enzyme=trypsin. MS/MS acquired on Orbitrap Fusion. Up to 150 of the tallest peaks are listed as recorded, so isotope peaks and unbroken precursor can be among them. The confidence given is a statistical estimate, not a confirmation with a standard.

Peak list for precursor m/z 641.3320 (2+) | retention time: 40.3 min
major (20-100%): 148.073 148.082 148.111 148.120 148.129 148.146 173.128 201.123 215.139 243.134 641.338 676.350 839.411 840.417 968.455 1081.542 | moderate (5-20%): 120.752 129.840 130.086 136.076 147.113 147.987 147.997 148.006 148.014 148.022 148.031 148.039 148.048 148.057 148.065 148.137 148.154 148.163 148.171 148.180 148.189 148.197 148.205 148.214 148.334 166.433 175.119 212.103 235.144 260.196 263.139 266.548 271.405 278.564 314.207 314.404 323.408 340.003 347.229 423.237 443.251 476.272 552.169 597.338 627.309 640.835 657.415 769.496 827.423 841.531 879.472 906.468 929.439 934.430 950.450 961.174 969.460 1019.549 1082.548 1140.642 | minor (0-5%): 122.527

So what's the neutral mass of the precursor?
That works out to 1280.649 Da: (m/z − 1.00728) × 2.

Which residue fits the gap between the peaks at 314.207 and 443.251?
Observed difference: 129.044. Matching residue: glutamate (E). Residue mass: 129.043.

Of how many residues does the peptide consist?
Its length is 11 residues.

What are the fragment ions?
147.113 y1 +K, 260.196 y2 +I, 347.229 y3 +S, 476.272 y4 +E, 676.350 y6 +AE, 839.411 y7 +Y, 968.455 y8 +E, 1081.542 y9 +L, 201.123 b2 +SL, 314.207 b3 +L, 443.251 b4 +E, 130.086 y1-NH3, 950.450 y8-H2O, 173.128 a2, 136.076 immonium Y, 840.417 y7 iso1, 969.460 y8 iso1, 1082.548 y9 iso1

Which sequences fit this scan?
SLLEYAEESIK
Confidence: very strong
Looks chimeric with: TERPIPNALDYIDFTR, charge 3, m/z 641.00; its peaks: 175.119 y1, 423.237 y3, 597.338 b5, 879.472 b8, 929.439 y7